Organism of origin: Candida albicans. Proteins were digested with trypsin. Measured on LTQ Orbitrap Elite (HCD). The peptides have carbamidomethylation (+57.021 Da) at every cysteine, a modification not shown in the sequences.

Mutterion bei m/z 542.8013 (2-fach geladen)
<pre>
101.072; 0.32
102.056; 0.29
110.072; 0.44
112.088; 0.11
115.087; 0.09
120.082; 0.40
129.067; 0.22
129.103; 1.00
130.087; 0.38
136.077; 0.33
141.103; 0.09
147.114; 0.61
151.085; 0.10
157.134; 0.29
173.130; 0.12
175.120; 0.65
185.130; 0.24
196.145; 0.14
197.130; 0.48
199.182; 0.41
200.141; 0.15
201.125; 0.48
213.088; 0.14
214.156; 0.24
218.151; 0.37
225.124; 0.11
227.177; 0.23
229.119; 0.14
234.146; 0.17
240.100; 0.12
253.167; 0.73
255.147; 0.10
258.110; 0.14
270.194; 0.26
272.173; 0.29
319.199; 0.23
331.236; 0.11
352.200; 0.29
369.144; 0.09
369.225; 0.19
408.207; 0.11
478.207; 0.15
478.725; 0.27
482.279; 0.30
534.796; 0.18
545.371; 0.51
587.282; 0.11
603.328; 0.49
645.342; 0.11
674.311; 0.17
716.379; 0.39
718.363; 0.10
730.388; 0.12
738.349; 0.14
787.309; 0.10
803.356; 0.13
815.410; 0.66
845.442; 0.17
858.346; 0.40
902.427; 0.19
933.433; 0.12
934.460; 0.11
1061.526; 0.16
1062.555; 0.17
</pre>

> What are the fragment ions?
253.167 (b2-NH3), 815.410 (y7), 175.120 (y1), 603.328 (y5), 716.379 (b6), 136.077 (immonium Y), 482.279 (b4), 272.173 (y2), 352.200 (y3-NH3), 270.194 (b2), 369.225 (y3), 408.207 (y7++), 645.342 (b5), 112.088 (immonium R-NH3), 718.363 (y6), 255.147 (y2-NH3)

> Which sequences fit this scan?
LRPDYAPPR
Certainty: 0.99
Next best: n/a

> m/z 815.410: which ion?
The peak at m/z 815.410 is y7: the last 7 residues (PDYAPPR), charge 1+.